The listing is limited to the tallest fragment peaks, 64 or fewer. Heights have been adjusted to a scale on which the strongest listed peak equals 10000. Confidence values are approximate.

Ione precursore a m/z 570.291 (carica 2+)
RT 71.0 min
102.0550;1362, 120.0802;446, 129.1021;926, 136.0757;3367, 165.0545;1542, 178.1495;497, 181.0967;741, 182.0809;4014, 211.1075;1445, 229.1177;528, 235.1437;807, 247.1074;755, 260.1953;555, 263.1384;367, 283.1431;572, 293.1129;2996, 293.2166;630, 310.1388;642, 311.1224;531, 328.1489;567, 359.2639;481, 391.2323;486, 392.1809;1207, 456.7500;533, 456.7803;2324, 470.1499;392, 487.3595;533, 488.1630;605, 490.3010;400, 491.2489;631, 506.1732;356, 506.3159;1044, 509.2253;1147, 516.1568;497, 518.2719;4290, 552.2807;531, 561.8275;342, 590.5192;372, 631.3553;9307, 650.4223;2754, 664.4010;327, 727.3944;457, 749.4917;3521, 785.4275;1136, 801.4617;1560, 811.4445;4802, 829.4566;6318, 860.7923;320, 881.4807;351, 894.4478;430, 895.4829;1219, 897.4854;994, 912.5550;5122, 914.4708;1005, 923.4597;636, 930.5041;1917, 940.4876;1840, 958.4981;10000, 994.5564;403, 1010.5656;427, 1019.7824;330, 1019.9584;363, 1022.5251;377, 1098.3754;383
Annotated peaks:
b8	958.4981
b5	631.3553
b7	829.4566
b7-18	811.4445
b4	518.2719
y1	182.0809
immonium Y	136.0757
y2-18	293.1129
a8	930.5041
b8-18	940.4876
a7	801.4617
immonium E	102.0550
y4	509.2253
int PTE-18	310.1388
int PTE	328.1489
y2	311.1224
int DL	229.1177
immonium F	120.0802
First choice: VRFDLPTEY (confidence 99%)
PTMs: none; Elemental formula: C53H78N12O16; Theoretical neutral mass: 1138.5659 Da; Intensity explained: 58%; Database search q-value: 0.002; Neutral mass: 1138.567 Da; Order taken from the database: V1-D4, P6-T7

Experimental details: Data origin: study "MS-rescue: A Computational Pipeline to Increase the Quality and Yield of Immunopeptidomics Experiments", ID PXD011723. Derived from Homo sapiens. Detergent lysis, W6/32 anti-HLA class I immunoprecipitation, acid elution, reversed-phase prefractionation pooled into two fractions (odd/even), nano-UPLC-MS/MS on Orbitrap Fusion Lumos, unspecific cleavage, label-free. Recorded for this sample: strain: Jurkat; material: cells; health: T-cell acute lymphoblastic leukemia; treatment: lysis with Triton X-100; dose: 0.113% (w/v); detergent concentration: high relative to critical micelle concentration; extract: HLA class I immunoprecipitation (W6/32); fraction: pooled odd fractions. Data were acquired on peptides that had not been treated with a protease. Instrument used: Orbitrap Fusion Lumos.